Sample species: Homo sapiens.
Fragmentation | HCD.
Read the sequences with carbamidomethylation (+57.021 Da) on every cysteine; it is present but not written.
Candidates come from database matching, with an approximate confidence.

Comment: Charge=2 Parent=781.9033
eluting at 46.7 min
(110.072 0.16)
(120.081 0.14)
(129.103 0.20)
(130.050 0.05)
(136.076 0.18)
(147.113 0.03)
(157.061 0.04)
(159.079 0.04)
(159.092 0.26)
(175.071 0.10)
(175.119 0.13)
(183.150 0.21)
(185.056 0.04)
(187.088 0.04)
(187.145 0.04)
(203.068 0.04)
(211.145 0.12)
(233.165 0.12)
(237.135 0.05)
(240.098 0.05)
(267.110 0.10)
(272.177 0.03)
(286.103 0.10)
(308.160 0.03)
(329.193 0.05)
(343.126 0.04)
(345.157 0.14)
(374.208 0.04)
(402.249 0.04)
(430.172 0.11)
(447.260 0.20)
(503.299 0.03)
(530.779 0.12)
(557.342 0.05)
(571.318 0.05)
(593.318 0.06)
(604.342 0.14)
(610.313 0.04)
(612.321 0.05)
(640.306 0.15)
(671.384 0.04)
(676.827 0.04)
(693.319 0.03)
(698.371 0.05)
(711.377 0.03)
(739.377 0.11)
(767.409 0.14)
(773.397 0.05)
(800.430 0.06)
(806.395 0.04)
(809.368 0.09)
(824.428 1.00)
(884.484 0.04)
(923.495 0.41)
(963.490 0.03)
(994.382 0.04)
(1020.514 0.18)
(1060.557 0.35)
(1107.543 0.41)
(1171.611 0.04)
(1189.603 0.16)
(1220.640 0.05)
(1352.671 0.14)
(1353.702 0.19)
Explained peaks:
mz,ion
175.119,y1
402.249,y3
503.299,y4
604.342,y5
767.409,y6
824.428,y7
923.495,y8
1060.557,y9
530.779,y9²⁺
1189.603,y10
1352.671,y11
676.827,y11²⁺
211.145,b2
374.208,b3
640.306,b5
739.377,b6
183.150,a2
773.397,precursor-NH3²⁺
237.135,internal-HV
267.110,internal-EH
430.172,internal-YEH
110.072,imm. H
136.076,imm. Y
Match: PIYEHVGYTTLNR
Confidence: almost certain
Modified residues: none; Elemental formula: C71H107N19O21; Intensity explained: 54%; Source protein: N-chimaerin (CHN1, P15882); Residues: 141-153; Organism: Homo sapiens; Neutral mass: 1561.792 Da